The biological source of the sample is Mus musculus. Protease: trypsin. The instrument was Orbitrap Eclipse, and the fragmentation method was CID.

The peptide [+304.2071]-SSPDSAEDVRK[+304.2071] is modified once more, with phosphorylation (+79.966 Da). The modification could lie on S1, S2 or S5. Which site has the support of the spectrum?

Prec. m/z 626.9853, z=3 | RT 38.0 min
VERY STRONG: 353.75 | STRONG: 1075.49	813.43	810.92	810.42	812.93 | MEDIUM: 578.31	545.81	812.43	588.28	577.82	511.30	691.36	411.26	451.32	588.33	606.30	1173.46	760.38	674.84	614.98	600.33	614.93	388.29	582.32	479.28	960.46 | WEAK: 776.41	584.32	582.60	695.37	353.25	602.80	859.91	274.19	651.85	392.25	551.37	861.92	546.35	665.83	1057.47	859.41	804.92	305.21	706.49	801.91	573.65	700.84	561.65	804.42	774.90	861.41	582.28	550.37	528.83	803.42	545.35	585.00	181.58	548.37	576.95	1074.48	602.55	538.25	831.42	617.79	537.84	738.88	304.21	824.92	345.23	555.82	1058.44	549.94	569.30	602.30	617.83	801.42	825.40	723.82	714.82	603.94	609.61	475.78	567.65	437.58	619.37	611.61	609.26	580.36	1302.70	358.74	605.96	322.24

For b2 at 479.28, b4 at 691.36 and y9²⁺ at 700.84, S5 gives a match and placement on S2 gives none. Ion(s) b1 at 392.25, b2 at 479.28 and b4 at 691.36: match for S5, no match for S1. The modification lies on S5, hence [+304.2071]-SSPDS[+79.9663]AEDVRK[+304.2071].

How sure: 99%
Labelled peaks: y2²⁺ (304.21); tag ion (305.21); y3-NH3²⁺ (345.23); y3²⁺ (353.75); b1 (392.25); y4²⁺ (411.26); y1 (451.32); y5²⁺ (475.78); b2 (479.28); y6²⁺ (511.30); y7-H3PO4²⁺ (545.81); y9-H3PO4²⁺ (651.85); b10-H3PO4²⁺ (665.83); b4 (691.36); y10-H3PO4²⁺ (695.37); y9²⁺ (700.84); y3 (706.49); b10²⁺ (714.82); b5-H3PO4 (760.38); b6-H3PO4 (831.42); b7-H3PO4 (960.46); b7 (1058.44); b8-H3PO4 (1075.49); b8 (1173.46); y9-H3PO4 (1302.70)